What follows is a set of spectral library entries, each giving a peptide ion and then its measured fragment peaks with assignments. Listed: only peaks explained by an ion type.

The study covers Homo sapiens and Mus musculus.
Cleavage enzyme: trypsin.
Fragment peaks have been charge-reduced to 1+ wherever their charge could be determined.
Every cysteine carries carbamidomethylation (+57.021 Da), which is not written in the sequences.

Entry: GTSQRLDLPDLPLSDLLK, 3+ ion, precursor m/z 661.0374
101.071	5 = imm Q;
129.102	9 = y1-H2O+;
147.112	6 = y1+;
159.076	3 = b2+;
173.128	4 = internal LS-CO;
201.123	5 = internal LS;
213.086	21 = internal PD;
326.169	8 = internal DLP;
413.200	4 = internal PLSD;
436.232	4 = b8++;
526.285	4 = internal PLSDL;
575.336	7 = y5+;
639.365	3 = internal PLSDLL;
688.417	8 = y6+;
758.374	21 = b7+;
785.475	100 = y7+;
871.459	31 = b8+;
898.547	5 = y8+;
912.011	4 = y16++;
1013.577	8 = y9+;
1083.535	48 = b10+;
1110.636	24 = y10+;
1196.615	12 = b11+
Certainty: 0.99